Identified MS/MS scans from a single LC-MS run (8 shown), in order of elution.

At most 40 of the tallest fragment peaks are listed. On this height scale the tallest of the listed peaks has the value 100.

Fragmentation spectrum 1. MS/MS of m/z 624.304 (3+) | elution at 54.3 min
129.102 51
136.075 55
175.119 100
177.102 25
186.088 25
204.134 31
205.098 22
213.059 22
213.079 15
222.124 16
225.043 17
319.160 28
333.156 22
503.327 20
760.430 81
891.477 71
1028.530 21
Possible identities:
  FGQYFEAHMGAESIKR	0.90
Backbone bonds with an ion: 7 of 15 | Measured neutral mass: 1869.890 Da | Stretches of unproven order: F1-G2, Y4-A7, G10-E12, S13-K15
Ions assigned: 136.075 imm Y | 175.119 y1 | 177.102 a2 | 186.088 internal-GQ | 205.098 b2 | 333.156 b3 | 503.327 y4 | 760.430 y7 | 891.477 y8 | 1028.530 y9

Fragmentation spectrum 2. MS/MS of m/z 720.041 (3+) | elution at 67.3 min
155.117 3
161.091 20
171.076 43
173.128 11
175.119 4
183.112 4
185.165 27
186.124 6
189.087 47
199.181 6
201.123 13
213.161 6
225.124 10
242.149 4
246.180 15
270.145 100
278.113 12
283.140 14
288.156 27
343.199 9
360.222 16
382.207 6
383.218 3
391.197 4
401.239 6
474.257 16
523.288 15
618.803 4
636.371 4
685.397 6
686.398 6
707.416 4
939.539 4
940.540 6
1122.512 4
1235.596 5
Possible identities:
  STVILDEDGRVEHALYNVK	0.90
Backbone bonds with an ion: 8 of 18 | Measured neutral mass: 2157.101 Da | Stretches of unproven order: S1-T2, L5-H13, V18-K19
Ions assigned: 161.091 a2 | 171.076 b2-H2O | 173.128 internal-TV-CO | 183.112 internal-TV-H2O | 185.165 internal-VI-CO | 189.087 b2 | 201.123 internal-TV | 213.161 internal-VI | 246.180 y2 | 270.145 b3-H2O | 278.113 internal-YN | 288.156 b3 | 343.199 y3-NH3 | 360.222 y3 | 391.197 internal-LYN | 401.239 b4 | 523.288 y4 | 636.371 y5 | 707.416 y6

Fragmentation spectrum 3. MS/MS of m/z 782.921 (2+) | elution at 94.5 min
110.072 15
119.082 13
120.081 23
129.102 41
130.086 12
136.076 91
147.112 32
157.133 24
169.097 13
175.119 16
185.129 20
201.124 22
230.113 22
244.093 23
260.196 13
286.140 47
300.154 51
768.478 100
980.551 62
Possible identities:
  GDLADIPDPALQALR	0.90
Backbone bonds with an ion: 4 of 14 | Measured neutral mass: 1563.827 Da | Stretches of unproven order: G1-L3, A4-I6, P7-D8, P9-L14
Ions assigned: 175.119 y1 | 286.140 b3 | 300.154 internal-DLA | 768.478 y7 | 980.551 y9

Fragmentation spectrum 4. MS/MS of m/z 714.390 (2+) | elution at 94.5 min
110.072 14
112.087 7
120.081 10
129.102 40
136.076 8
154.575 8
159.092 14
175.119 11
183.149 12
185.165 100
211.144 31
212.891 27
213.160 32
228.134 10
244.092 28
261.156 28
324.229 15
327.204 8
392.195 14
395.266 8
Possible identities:
  VINEWAPLLMNK	0.90
Backbone bonds with an ion: 4 of 11 | Measured neutral mass: 1426.765 Da | Stretches of unproven order: V1-I2, E4-L9, N11-K12
Ions assigned: 129.102 y1-H2O | 159.092 imm W | 183.149 internal-PL-CO | 185.165 a2 | 211.144 internal-PL | 213.160 b2 | 228.134 internal-IN | 244.092 internal-NE | 261.156 y2 | 324.229 internal-PLL | 327.204 b3 | 392.195 y3 | 395.266 internal-APLL

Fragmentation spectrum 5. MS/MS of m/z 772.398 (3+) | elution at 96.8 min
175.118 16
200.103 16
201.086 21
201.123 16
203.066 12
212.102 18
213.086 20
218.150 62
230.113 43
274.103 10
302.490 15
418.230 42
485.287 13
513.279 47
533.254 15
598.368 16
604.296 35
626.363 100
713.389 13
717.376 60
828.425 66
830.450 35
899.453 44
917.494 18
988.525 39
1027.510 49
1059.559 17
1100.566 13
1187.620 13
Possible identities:
  RDQLISDAQTQAASILADAEAK	0.99
Backbone bonds with an ion: 16 of 21 | Measured neutral mass: 2314.172 Da | Stretches of unproven order: R1-L4, A19-E20, A21-K22
Ions assigned: 200.103 internal-AQ | 201.086 internal-AE | 201.123 y2-NH3 | 203.066 internal-SD | 212.102 internal-QT-H2O | 218.150 y2 | 230.113 internal-QT | 274.103 internal-SDA | 418.230 y4 | 513.279 b4 | 533.254 y5 | 598.368 a5 | 604.296 y6 | 626.363 b5 | 713.389 b6 | 717.376 y7 | 828.425 b7 | 830.450 y8 | 899.453 b8 | 917.494 y9 | 988.525 y10 | 1027.510 b9 | 1059.559 y11 | 1187.620 y12

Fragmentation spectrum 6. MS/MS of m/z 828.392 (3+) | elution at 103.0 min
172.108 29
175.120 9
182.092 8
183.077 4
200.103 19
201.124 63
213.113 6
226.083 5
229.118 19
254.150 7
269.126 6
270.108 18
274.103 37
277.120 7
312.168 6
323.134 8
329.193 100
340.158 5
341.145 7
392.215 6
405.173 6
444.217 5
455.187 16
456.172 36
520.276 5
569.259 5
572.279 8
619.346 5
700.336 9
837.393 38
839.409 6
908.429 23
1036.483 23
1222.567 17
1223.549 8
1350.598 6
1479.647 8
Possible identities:
  QASADLASLFEQWQAHQQDGPR	0.99
Backbone bonds with an ion: 11 of 21 | Measured neutral mass: 2482.154 Da | Stretches of unproven order: Q1-A2, S3-F10, E11-Q12, G20-P21
Ions assigned: 172.108 a2 | 175.120 y1 | 182.092 b2-H2O | 183.077 b2-NH3 | 200.103 b2 | 201.124 internal-SL | 229.118 internal-DL | 269.126 b3-H2O | 270.108 b3-NH3 | 274.103 internal-SAD | 277.120 internal-FE | 312.168 y3-NH3 | 329.193 y3 | 340.158 b4-H2O | 341.145 b4-NH3 | 405.173 internal-FEQ | 444.217 y4 | 455.187 b5-H2O | 456.172 b5-NH3 | 569.259 b6-NH3 | 572.279 y5 | 700.336 y6 | 837.393 y7 | 839.409 b9-H2O | 908.429 y8 | 1036.483 y9 | 1222.567 y10 | 1479.647 y12

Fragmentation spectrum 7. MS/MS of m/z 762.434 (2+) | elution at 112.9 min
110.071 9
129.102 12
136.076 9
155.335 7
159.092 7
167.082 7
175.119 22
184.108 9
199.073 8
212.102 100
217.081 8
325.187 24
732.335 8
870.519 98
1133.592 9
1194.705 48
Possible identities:
  ESIPNIPIQMLLR	0.90
Backbone bonds with an ion: 4 of 12 | Measured neutral mass: 1522.853 Da | Stretches of unproven order: E1-S2, P4-I6, P7-L12
Ions assigned: 175.119 y1 | 184.108 internal-PN-CO | 199.073 b2-H2O | 212.102 internal-PN | 217.081 b2 | 325.187 internal-IPN | 870.519 y7 | 1194.705 y10

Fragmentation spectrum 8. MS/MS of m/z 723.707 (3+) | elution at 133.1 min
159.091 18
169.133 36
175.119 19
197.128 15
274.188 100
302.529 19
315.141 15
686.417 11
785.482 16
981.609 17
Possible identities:
  AGLDDEIWQC[Carbamidomethyl]PVVLLADVR	0.90
Backbone bonds with an ion: 5 of 18 | Measured neutral mass: 2168.099 Da | Stretches of unproven order: A1-C10, P11-V12, L14-D17
Ions assigned: 159.091 imm W | 169.133 internal-PV-CO | 175.119 y1 | 197.128 internal-PV | 274.188 y2 | 686.417 y6 | 785.482 y7 | 981.609 y9

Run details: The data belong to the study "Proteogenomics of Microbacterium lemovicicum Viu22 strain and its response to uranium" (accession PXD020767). Sample species: Microbacterium sp. LEw-1055. Shotgun proteomics of the bacterium Microbacterium lemovicicum Viu22 exposed to 10 µM uranyl nitrate versus an untreated control, sampled at 30 min, 4 h and 24 h. Proteins were identified against a database derived from the strain's complete genome. The peptides result from digestion with trypsin. The spectra were recorded on Q Exactive HF.